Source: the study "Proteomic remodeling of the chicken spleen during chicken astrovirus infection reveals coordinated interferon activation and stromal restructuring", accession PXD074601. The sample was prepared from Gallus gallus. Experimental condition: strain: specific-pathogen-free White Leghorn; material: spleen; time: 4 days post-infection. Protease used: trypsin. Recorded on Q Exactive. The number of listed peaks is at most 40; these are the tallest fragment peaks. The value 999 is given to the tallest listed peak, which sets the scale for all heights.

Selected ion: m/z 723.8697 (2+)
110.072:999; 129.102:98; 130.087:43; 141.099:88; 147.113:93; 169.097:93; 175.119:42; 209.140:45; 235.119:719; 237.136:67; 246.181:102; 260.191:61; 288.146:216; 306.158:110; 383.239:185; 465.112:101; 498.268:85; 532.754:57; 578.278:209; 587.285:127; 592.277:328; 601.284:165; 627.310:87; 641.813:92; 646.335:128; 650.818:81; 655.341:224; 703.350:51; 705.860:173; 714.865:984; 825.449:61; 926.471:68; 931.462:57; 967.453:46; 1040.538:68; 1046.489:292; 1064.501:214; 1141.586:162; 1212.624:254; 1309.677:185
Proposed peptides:
1) HPATNTVVEDHVK [0.99]
PTMs: none
Theoretical neutral mass: 1445.7263 Da
Error: -1.0 ppm
Share of listed intensity explained: 87%
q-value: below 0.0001
Measured neutral mass: 1445.725 Da
Assignments: Imm-H (110.072); p-H2O^2 (714.865); b2 (235.119); b11-H2O^2 (592.277); b10-H2O (1046.489); y11 (1212.624); y12^2 (655.341); b3-H2O (288.146); b10 (1064.501); y3 (383.239); y12 (1309.677); b11^2 (601.284); y10 (1141.586); y12-H2O^2 (646.335); b3 (306.158); y2 (246.181); y1-H2O (129.102); internal PA (169.097); y1 (147.113); b12-H2O^2 (641.813); y5 (627.310); y4 (498.268); b12^2 (650.818); y9 (1040.538); internal HV (237.136); y7 (825.449); b10^2 (532.754); b9-H2O (931.462); b7-H2O (703.350); internal HV-CO (209.140); y1-NH3 (130.087)